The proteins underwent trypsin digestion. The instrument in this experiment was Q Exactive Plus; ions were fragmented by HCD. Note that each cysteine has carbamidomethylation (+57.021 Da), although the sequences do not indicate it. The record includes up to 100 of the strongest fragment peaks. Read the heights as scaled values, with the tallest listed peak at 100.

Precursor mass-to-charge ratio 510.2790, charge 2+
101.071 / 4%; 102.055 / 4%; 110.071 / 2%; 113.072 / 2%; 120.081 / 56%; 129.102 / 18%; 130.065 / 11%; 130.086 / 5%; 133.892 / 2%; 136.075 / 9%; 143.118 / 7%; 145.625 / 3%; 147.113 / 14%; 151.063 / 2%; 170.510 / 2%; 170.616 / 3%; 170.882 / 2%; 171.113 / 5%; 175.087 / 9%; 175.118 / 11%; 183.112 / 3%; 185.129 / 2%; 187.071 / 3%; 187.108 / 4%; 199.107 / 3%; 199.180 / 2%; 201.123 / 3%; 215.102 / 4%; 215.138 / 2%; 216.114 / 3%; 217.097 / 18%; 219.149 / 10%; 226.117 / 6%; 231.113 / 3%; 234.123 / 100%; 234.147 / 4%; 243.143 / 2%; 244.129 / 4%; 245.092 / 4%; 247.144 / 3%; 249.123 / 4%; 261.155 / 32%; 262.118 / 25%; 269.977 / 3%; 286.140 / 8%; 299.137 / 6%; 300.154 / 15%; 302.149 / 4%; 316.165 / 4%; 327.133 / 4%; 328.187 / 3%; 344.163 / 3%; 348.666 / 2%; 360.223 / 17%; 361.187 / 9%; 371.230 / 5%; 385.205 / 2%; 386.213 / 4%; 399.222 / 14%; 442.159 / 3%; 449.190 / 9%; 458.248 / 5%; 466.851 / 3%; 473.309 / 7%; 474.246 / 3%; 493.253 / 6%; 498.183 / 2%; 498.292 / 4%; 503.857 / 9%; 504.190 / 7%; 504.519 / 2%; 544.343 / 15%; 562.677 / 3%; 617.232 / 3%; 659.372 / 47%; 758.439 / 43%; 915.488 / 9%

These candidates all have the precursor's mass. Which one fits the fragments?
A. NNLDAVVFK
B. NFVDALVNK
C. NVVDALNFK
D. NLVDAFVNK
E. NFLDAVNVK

Answer: B
Counting the matched b and y ions gives 1 for A, 9 for B, 2 for C, 3 for D and 4 for E.

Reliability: very high
Labelled peaks: 234.12: a2; 120.08: immonium F; 659.37: y6; 758.44: y7; 261.16: y2; 262.12: b2; 129.10: y1-H2O; 360.22: y3; 300.15: internal DAL; 544.34: y5; 147.11: y1; 399.22: internal VDAL; 219.15: internal FV-CO; 361.19: b3; 286.14: internal VDA; 473.31: y4; 130.09: y1-NH3; 245.09: b2-NH3; 187.11: internal VD-CO; 244.13: y2-NH3; 215.10: internal VD; 344.16: b3-NH3; 187.07: internal DA; 247.14: internal FV; 185.13: internal AL; 243.14: y2-H2O